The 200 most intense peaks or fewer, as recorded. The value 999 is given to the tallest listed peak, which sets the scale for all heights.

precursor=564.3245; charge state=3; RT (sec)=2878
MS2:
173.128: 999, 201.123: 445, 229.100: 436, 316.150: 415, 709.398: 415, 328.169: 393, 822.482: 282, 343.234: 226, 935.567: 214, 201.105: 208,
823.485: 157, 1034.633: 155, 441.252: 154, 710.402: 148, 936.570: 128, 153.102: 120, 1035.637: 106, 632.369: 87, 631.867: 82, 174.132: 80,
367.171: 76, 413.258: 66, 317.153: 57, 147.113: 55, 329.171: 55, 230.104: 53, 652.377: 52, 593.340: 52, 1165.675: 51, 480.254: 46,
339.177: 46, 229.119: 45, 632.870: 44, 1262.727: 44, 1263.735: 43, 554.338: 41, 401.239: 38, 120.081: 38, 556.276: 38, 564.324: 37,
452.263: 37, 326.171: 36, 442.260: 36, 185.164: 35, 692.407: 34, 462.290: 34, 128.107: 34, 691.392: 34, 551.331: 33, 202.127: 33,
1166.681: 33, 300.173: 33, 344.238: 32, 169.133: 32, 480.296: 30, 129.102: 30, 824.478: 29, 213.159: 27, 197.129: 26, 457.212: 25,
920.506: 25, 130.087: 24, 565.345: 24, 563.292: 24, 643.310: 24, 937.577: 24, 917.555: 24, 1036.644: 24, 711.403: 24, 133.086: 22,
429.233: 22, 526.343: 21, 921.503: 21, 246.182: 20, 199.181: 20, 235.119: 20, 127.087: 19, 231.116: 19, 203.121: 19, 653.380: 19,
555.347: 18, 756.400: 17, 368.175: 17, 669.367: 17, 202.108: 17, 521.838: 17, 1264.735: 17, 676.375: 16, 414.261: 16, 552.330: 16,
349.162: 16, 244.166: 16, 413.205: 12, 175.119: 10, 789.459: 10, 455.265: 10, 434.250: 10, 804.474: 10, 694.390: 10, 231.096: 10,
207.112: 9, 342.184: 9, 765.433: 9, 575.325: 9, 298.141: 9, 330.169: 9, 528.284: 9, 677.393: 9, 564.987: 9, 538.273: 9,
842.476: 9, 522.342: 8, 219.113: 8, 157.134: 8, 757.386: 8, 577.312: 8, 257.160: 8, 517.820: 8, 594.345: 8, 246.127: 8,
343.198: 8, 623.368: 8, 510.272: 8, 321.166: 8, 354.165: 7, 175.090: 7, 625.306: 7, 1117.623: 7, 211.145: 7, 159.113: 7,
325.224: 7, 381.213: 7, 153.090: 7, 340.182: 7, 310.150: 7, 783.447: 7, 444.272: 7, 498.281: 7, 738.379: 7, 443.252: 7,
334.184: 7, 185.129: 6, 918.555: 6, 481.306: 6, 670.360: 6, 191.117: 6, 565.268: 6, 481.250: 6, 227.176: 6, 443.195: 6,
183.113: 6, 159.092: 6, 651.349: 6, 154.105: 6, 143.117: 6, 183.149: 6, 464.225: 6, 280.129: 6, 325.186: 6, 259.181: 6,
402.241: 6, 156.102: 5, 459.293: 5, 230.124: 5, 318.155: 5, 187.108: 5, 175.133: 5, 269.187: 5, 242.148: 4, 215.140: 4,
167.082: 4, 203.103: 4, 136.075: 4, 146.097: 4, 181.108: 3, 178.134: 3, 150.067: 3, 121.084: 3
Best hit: SLDIPMVILGTAHPVK [confident]
Modifications: none
Elemental formula: C77H131N19O21S
Precursor error: +1.7 ppm
Cleavages seen: 14 of 15
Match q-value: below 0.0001
Precursor neutral mass: 1689.952 Da
Peak identities: 129.10 -> y1-H2O; 130.09 -> y1-NH3; 147.11 -> y1; 169.13 -> int(PV-CO); 173.13 -> a2; 174.13 -> a2 isotope; 183.11 -> b2-H2O; 183.15 -> int(IP-CO); 185.16 -> int(VI-CO); 197.13 -> int(PV); 199.18 -> int(IL-CO); 201.11 -> int(PM-CO); 201.12 -> b2; 202.11 -> int(PM-CO) isotope; 202.13 -> b2 isotope; 203.12 -> int(MV-CO); 211.15 -> int(IP); 213.16 -> int(VI); 227.18 -> int(IL); 229.10 -> int(PM); 229.12 -> int(LD); 230.10 -> int(PM) isotope; 230.12 -> int(LD) isotope; 231.12 -> int(MV); 235.12 -> int(HP); 246.18 -> y2; 298.14 -> b3-H2O; 310.15 -> int(TAH); 316.15 -> b3; 317.15 -> b3 isotope; 318.16 -> b3 2nd isotope; 325.22 -> y3-H2O; 326.17 -> int(DIP); 328.17 -> int(PMV); 329.17 -> int(PMV) isotope; 334.18 -> int(HPV); 342.18 -> int(IPM); 343.20 -> int(LGTA); 343.23 -> y3; 344.24 -> y3 isotope; 367.17 -> int(GTAH); 368.18 -> int(GTAH) isotope; 401.24 -> a4; 402.24 -> a4 isotope; 429.23 -> b4; 441.25 -> int(IPMV); 442.26 -> int(IPMV) isotope; 457.21 -> int(DIPM); 480.30 -> y4; 517.82 -> y10++; 551.33 -> y5; 552.33 -> y5 isotope; 554.34 -> int(PMVIL); 555.35 -> int(PMVIL) isotope; 564.32 -> prec+++; 631.87 -> y12++; 632.37 -> y12++ isotope; 632.87 -> y12++ 2nd isotope; 652.38 -> y6; 653.38 -> y6 isotope; 691.39 -> y7-H2O; 709.40 -> y7; 710.40 -> y7 isotope; 711.40 -> y7 2nd isotope; 738.38 -> b7-H2O; 756.40 -> b7; 804.47 -> y8-H2O; 822.48 -> y8; 823.49 -> y8 isotope; 917.56 -> y9-H2O; 918.56 -> y9-H2O isotope; 935.57 -> y9; 936.57 -> y9 isotope; 937.58 -> y9 2nd isotope; 1034.63 -> y10; 1035.64 -> y10 isotope; 1036.64 -> y10 2nd isotope; 1165.68 -> y11; 1166.68 -> y11 isotope; 1262.73 -> y12; 1263.74 -> y12 isotope; 1264.74 -> y12 2nd isotope

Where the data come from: Digestion: trypsin. The instrument was Q Exactive.